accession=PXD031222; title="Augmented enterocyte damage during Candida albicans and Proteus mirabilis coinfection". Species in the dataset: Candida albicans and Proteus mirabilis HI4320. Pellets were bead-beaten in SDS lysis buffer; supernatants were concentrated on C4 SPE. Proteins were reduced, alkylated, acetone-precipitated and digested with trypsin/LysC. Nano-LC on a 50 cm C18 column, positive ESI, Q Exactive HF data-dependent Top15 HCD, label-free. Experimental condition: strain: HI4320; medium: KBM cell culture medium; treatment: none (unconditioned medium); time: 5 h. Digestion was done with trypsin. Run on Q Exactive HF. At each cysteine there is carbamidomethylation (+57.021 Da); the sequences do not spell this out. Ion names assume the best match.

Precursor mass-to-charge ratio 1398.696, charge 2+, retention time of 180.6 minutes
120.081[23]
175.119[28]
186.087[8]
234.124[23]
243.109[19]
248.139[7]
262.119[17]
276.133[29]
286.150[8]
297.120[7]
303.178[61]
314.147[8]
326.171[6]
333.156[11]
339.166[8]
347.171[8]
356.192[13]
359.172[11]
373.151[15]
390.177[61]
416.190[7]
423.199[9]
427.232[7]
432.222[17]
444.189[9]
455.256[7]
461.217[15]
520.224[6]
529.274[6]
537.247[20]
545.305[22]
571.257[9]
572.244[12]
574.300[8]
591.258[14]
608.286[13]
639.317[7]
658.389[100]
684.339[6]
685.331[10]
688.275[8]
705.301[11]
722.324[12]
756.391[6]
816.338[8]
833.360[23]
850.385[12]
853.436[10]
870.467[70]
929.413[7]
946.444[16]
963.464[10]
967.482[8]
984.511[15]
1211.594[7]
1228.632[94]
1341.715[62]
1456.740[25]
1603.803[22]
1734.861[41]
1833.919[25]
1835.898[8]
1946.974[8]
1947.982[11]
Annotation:
120.081 immonium F
175.119 y1
186.087 AN internal
234.124 a2
243.109 NQ internal
248.139 FQ-CO internal
262.119 b2
276.133 FQ internal
286.150 y2-NH3
303.178 y2
314.147 ANQ internal
326.171 DLP internal
333.156 FAN internal
347.171 QFA internal
356.192 NQL internal
359.172 PFN internal
373.151 b3-NH3
390.177 b3
423.199 FQF internal
427.232 ANQL internal
432.222 y3
461.217 QFAN internal
520.224 b4-NH3
537.247 b4
545.305 y4
591.258 b5-NH3
608.286 b5
658.389 y5
684.339 PFNPDL internal
705.301 b6-NH3
722.324 b6
756.391 y6-NH3
833.360 b7-NH3
850.385 b7
853.436 y7-NH3
870.467 y7
946.444 b8-NH3
963.464 b8
967.482 y8-NH3
984.511 y8
1228.632 y10
1341.715 y11
1456.740 y12
1603.803 y13
1734.861 y14
1833.919 y15
Likeliest peptide: NFQFANQLVMFDLPFNPDLLEQR, probability 99%
Mods: none
Calculated monoisotopic mass: 2795.3741 Da
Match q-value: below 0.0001
Taxon: Proteus mirabilis
Observed mass: 2795.377 Da
Residues the ladder does not order: N1-F2, P14-F15, P17-D18